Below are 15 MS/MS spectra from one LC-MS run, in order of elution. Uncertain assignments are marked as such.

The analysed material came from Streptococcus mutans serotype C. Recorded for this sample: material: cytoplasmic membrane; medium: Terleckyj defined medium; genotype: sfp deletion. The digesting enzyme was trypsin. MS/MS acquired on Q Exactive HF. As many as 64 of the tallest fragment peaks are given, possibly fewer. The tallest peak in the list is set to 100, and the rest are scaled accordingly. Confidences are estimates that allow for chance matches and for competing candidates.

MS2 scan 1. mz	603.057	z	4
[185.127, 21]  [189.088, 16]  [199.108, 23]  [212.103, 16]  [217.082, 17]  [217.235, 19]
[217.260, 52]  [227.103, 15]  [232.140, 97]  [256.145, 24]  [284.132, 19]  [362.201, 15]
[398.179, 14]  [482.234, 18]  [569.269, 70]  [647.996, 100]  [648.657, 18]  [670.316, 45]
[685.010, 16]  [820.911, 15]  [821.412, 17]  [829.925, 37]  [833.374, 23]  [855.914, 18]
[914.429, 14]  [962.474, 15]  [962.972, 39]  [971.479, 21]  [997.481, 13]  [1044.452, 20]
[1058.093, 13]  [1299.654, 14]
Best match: AIGPEPWNAAYVEPSRRPADGR
Chance of being right: 0.60
Other contenders: anything else (0.40)
Observed mass: 2408.199 Da
Annotation:
185.127 → b(2)
199.108 → PE-CO internal
227.103 → PE internal
232.140 → y(2)
398.179 → PWN internal
647.996 → y(17)^3
820.911 → y(15)-H2O^2
821.412 → y(15)-NH3^2
829.925 → y(15)^2
962.474 → y(17)-H2O^2
962.972 → y(17)-NH3^2
971.479 → y(17)^2
Apparently also in the isolation window: SEGNYITPNYTSYSGR (3+), giving b(2) 217.082, y(4) 482.234, y(5) 569.269, y(6) 670.316, y(7) 833.374

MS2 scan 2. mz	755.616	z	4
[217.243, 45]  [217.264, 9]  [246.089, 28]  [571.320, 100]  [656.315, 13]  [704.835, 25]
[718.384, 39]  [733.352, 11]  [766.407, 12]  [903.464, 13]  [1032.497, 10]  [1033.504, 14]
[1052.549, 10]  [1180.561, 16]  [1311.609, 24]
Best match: ERPYHVTIC[Carbamidomethyl]NHC[Carbamidomethyl]AAIVENHFPEAVR
Chance of being right: 0.60
Other contenders: anything else (0.40)
Observed mass: 3018.435 Da
Annotation:
571.320 → y(5)
718.384 → y(6)
1180.561 → y(10)-NH3

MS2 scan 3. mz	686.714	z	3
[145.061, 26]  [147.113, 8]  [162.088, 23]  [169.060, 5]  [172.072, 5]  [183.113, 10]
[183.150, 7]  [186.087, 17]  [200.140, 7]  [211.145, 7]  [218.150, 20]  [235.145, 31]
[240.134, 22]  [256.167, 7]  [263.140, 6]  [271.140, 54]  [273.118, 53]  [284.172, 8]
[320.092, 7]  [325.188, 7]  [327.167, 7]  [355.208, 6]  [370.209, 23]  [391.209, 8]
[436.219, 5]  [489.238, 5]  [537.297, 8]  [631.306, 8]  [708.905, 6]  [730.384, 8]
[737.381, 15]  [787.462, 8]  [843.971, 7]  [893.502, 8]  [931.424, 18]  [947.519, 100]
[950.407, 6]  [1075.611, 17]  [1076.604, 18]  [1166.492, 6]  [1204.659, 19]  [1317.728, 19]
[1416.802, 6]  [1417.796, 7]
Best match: SGQVNGVVLEKPIAEGYVAK
Chance of being right: 0.99
Monoisotopic mass: 2057.1157 Da
Share of listed intensity explained: 73%
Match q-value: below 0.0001
Taxon: Streptococcus mutans
Observed mass: 2057.120 Da
Annotation:
145.061 → b(2)
147.113 → y(1)
172.072 → NG internal
183.150 → PI-CO internal
186.087 → GQ internal
200.140 → y(2)-H2O
211.145 → PI internal
218.150 → y(2)
235.145 → YV-CO internal
256.167 → GVV internal
263.140 → YV internal
271.140 → VNG internal
273.118 → b(3)
370.209 → VNGV internal
537.297 → y(5)
631.306 → PIAEGY internal
708.905 → y(13)^2
737.381 → y(7)
843.971 → y(16)^2
893.502 → y(17)^2
947.519 → y(9)
1075.611 → y(10)
1204.659 → y(11)
1317.728 → y(12)
1416.802 → y(13)
1417.796 → y(13) 13C

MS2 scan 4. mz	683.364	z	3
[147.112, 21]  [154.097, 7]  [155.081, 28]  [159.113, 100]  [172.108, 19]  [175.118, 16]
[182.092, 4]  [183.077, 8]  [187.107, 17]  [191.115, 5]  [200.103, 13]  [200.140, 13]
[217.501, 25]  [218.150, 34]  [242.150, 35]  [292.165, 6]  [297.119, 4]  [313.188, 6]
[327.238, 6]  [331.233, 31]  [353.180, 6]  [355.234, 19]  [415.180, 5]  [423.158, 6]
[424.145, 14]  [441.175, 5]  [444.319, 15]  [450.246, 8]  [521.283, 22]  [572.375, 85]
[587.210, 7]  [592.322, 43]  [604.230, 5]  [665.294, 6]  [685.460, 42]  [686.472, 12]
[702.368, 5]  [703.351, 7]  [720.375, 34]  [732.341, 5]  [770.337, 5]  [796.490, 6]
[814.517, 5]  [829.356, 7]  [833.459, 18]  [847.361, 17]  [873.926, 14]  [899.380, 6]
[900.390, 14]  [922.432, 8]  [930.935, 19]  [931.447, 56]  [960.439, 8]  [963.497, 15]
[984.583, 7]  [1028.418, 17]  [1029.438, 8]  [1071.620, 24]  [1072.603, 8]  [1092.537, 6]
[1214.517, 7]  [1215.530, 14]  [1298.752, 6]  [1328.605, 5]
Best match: QADGSYKNLSGNQIGAIIAK
Chance of being right: 0.99
Monoisotopic mass: 2047.0698 Da
Share of listed intensity explained: 40%
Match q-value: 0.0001
Taxon: Streptococcus mutans
Observed mass: 2047.070 Da
Annotation:
147.112 → y(1)
172.108 → a(2)
182.092 → b(2)-H2O
183.077 → b(2)-NH3
200.103 → b(2)
200.140 → y(2)-H2O
218.150 → y(2)
242.150 → IGA internal
297.119 → b(3)-H2O
331.233 → y(3)
355.234 → IGAI internal
441.175 → b(5)-H2O
444.319 → y(4)
572.375 → y(6)
604.230 → b(6)-H2O
685.460 → y(7)
796.490 → y(8)-NH3
847.361 → b(8)-NH3
960.439 → b(9)-NH3
984.583 → y(10)
1071.620 → y(11)
1298.752 → y(13)

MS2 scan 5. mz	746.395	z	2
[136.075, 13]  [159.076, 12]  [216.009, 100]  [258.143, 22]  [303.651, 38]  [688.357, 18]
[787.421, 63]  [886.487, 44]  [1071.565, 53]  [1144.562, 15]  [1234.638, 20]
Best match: SAVYNAVVLEEAAR
Chance of being right: 0.90
Monoisotopic mass: 1490.7729 Da
Share of listed intensity explained: 62%
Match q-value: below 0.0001
Observed mass: 1490.775 Da
Annotation:
136.075 → Imm-Y
159.076 → b(2)
258.143 → b(3)
688.357 → y(6)
787.421 → y(7)
886.487 → y(8)
1071.565 → y(10)
1234.638 → y(11)

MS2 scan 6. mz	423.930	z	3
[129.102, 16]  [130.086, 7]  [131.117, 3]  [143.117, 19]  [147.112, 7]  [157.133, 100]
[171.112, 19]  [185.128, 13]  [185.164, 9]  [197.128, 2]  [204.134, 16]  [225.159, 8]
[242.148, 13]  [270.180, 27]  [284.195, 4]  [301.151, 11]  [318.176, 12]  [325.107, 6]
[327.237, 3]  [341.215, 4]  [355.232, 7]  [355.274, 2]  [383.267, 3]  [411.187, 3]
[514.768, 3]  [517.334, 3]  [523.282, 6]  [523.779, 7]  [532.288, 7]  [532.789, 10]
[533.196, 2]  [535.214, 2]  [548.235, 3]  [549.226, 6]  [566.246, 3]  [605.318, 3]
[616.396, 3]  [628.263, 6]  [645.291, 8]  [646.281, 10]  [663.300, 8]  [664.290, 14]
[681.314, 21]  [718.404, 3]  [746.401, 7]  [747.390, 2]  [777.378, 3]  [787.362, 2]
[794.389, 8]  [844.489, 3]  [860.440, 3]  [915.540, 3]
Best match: LQIADLVEKLK
Chance of being right: 0.90
Monoisotopic mass: 1268.7704 Da
Share of listed intensity explained: 14%
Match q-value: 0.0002
Taxon: Streptococcus mutans
Observed mass: 1268.768 Da
Annotation:
129.102 → y(1)-H2O
130.086 → y(1)-NH3
147.112 → y(1)
242.148 → b(2)
327.237 → a(3)
355.232 → b(3)
517.334 → y(4)
523.282 → b(5)-H2O
616.396 → y(5)
915.540 → y(8)

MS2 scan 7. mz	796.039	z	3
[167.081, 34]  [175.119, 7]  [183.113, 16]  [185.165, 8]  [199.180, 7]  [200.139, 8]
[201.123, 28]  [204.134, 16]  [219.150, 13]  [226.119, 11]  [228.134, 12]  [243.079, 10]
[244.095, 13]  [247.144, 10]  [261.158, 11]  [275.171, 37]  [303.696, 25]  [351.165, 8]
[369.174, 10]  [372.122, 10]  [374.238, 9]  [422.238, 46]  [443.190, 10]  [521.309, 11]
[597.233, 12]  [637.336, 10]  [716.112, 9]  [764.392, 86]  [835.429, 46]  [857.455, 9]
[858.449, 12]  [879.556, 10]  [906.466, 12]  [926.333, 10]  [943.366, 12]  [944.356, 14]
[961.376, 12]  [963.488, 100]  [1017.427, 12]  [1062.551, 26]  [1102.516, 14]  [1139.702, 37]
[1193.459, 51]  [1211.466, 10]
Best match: EVGTNDEDTYSIVGAAGADVFAGK
Chance of being right: 0.90
Monoisotopic mass: 2385.0972 Da
Share of listed intensity explained: 64%
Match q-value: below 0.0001
Taxon: Streptococcus mutans
Observed mass: 2385.095 Da
Annotation:
201.123 → a(2)
204.134 → y(2)
219.150 → VF-CO internal
228.134 → VGA internal
244.095 → GAD internal
247.144 → VF internal
261.158 → y(5)^2
275.171 → y(3)
369.174 → b(4)-H2O
422.238 → y(4)
521.309 → y(5)
764.392 → y(8)
835.429 → y(9)
906.466 → y(10)
943.366 → b(9)-H2O
961.376 → b(9)
963.488 → y(11)
1062.551 → y(12)
1193.459 → b(11)-H2O
1211.466 → b(11)

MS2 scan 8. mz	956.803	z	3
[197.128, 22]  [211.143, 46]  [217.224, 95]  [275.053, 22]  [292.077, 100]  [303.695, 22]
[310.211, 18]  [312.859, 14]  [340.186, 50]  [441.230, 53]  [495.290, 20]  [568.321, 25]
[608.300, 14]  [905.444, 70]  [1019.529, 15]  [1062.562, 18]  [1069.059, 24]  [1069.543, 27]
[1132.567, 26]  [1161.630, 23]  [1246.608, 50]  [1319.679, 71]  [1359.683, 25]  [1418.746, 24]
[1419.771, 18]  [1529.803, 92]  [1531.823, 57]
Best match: MC[Carbamidomethyl]PIETPEGPNIGLINNLSSYGHLNK
Chance of being right: 0.90
Monoisotopic mass: 2867.3946 Da
Share of listed intensity explained: 53%
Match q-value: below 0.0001
Taxon: Streptococcus mutans
Observed mass: 2867.387 Da
Annotation:
292.077 → b(2)
340.186 → PIE internal
441.230 → PIET internal
495.290 → PNIGL internal
568.321 → y(5)
608.300 → PEGPNI internal
905.444 → y(8)
1069.059 → y(20)^2
1132.567 → y(10)
1246.608 → y(11)
1359.683 → y(12)
1529.803 → y(14)

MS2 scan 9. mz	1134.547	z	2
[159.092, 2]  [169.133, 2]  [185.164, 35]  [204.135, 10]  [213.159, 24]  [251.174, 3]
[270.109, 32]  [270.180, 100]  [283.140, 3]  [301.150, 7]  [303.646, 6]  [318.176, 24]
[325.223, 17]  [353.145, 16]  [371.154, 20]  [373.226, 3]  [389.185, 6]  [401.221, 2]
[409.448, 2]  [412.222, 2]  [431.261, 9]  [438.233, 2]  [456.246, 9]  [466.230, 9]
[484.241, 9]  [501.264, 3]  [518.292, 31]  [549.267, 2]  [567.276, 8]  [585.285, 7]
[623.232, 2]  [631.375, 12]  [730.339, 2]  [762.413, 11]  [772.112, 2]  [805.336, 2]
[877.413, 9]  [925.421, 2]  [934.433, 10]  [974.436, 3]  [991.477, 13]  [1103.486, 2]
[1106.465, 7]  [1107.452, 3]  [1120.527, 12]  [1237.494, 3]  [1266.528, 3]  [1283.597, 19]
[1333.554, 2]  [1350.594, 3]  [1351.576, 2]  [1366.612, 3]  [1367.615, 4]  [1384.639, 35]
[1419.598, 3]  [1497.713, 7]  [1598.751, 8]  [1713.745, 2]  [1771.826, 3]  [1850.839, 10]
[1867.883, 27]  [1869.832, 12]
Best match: VIGMPGDTITYENDMLSINGK
Chance of being right: 0.99
Monoisotopic mass: 2267.0814 Da
Share of listed intensity explained: 77%
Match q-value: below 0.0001
Observed mass: 2267.079 Da
Annotation:
185.164 → a(2)
204.135 → y(2)
213.159 → b(2)
270.109 → PGD internal
270.180 → b(3)
301.150 → y(3)-NH3
318.176 → y(3)
371.154 → PGDT internal
373.226 → a(4)
401.221 → b(4)
431.261 → y(4)
484.241 → PGDTI internal
501.264 → y(5)-NH3
518.292 → y(5)
585.285 → PGDTIT internal
631.375 → y(6)
762.413 → y(7)
877.413 → y(16)-NH3^2
925.421 → y(17)-H2O^2
934.433 → y(17)^2
991.477 → y(9)
1103.486 → y(10)-NH3
1120.527 → y(10)
1283.597 → y(11)
1366.612 → y(12)-H2O
1367.615 → y(12)-NH3
1384.639 → y(12)
1497.713 → y(13)
1598.751 → y(14)
1850.839 → y(17)-NH3
1867.883 → y(17)

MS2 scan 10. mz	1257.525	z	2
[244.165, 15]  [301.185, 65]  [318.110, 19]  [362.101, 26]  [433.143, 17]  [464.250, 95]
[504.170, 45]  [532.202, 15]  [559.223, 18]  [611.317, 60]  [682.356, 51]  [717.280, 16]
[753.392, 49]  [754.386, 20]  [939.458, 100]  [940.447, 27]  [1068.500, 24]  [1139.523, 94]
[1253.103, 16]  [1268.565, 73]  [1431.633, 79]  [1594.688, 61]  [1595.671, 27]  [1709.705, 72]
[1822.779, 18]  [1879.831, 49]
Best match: AAMDDMGLDYYEAEGEAAFYGPK
Chance of being right: 0.99
Monoisotopic mass: 2513.0403 Da
Share of listed intensity explained: 85%
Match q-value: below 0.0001
Taxon: Streptococcus mutans
Observed mass: 2513.035 Da
Annotation:
244.165 → y(2)
301.185 → y(3)
318.110 → AMD internal
362.101 → MDD internal
464.250 → y(4)
504.170 → b(5)
611.317 → y(5)
682.356 → y(6)
753.392 → y(7)
939.458 → y(9)
1068.500 → y(10)
1139.523 → y(11)
1268.565 → y(12)
1431.633 → y(13)
1594.688 → y(14)
1709.705 → y(15)
1879.831 → y(17)

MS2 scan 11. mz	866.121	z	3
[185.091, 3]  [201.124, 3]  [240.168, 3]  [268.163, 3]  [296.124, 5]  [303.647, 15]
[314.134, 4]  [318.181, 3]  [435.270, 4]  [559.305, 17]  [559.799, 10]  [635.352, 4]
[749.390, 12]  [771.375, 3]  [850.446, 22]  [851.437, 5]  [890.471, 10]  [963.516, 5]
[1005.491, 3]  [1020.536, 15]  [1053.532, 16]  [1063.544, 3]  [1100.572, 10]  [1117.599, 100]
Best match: LGLFLAM[Oxidation]QYPSEIPGITNAEFIR
Chance of being right: 0.90
Monoisotopic mass: 2595.3407 Da
Share of listed intensity explained: 84%
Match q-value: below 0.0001
Taxon: Streptococcus mutans
Observed mass: 2595.341 Da
Annotation:
185.091 → PS internal
268.163 → IPG internal
296.124 → PSE-H2O internal
314.134 → PSE internal
318.181 → y(5)^2
435.270 → y(3)
559.305 → y(10)^2
635.352 → y(5)
749.390 → y(6)
850.446 → y(7)
890.471 → b(8)
963.516 → y(8)
1020.536 → y(9)
1053.532 → b(9)
1100.572 → y(10)-NH3
1117.599 → y(10)

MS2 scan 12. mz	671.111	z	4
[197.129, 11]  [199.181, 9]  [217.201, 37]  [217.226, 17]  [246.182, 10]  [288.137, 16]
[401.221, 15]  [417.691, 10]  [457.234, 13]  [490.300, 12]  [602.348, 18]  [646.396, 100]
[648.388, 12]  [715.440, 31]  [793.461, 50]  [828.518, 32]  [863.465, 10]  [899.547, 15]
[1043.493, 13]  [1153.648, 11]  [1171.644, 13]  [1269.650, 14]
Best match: GKATIEDAEQLLKDVNYFGVMLVK
Chance of being right: 0.90
Monoisotopic mass: 2680.4146 Da
Share of listed intensity explained: 51%
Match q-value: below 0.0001
Taxon: Streptococcus mutans
Observed mass: 2680.415 Da
Annotation:
246.182 → y(2)
288.137 → GVM internal
401.221 → GVML internal
490.300 → y(4)
646.396 → y(6)
793.461 → y(7)
863.465 → b(16)^2
1043.493 → b(10)
1269.650 → b(12)

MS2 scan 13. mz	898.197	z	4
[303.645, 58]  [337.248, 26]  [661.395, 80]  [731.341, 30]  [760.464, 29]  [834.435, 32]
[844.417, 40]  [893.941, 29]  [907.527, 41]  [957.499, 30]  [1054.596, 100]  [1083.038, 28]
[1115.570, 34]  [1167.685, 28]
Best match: STFKDHNTELLELFEAEDGDMIFFVTGSLKR
Chance of being right: 0.60
Other contenders: anything else (0.40)
Observed mass: 3588.759 Da
Annotation:
661.395 → y(6)
760.464 → y(7)
893.941 → parent-NH3^4
907.527 → y(8)
1054.596 → y(9)
1167.685 → y(10)

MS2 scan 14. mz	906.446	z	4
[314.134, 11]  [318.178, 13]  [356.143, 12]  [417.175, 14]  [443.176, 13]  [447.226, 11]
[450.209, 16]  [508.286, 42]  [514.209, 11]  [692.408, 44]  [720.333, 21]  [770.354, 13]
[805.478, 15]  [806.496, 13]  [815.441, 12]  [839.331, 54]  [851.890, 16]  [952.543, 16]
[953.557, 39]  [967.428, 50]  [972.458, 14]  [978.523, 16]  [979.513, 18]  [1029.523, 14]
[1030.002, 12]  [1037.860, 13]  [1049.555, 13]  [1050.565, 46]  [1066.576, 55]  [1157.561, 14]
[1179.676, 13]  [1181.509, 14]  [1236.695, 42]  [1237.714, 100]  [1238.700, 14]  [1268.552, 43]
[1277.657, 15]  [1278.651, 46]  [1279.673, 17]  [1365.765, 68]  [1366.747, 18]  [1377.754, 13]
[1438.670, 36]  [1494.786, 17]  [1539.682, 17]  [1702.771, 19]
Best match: SPEEAYAYLTALKEIIQYTGISDVKMEEGSMR
Chance of being right: 0.90
Monoisotopic mass: 3621.7583 Da
Share of listed intensity explained: 31%
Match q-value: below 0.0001
Taxon: Streptococcus mutans
Observed mass: 3621.755 Da
Annotation:
314.134 → b(3)
356.143 → PEE internal
443.176 → b(4)
450.209 → y(4)
514.209 → b(5)
770.354 → y(14)^2
839.331 → y(7)
851.890 → y(15)^2
967.428 → y(8)
972.458 → y(17)^2
1157.561 → y(20)^2
1181.509 → y(10)
1268.552 → y(11)
1438.670 → y(13)
1539.682 → y(14)
1702.771 → y(15)

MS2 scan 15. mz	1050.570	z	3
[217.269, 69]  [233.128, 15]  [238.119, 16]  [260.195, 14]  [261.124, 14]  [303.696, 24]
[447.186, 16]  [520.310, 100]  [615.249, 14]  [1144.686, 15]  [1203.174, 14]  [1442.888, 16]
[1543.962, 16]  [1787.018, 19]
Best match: APSFDDLSTSTEILETGIKVIDLLAPYLK
Chance of being right: 0.60
Other contenders: anything else (0.40)
Observed mass: 3148.688 Da
Annotation:
233.128 → PY-CO internal
238.119 → b(3)-H2O
260.195 → y(2)
261.124 → PY internal
447.186 → PSFD internal
520.310 → y(4)
1144.686 → y(10)
1442.888 → y(13)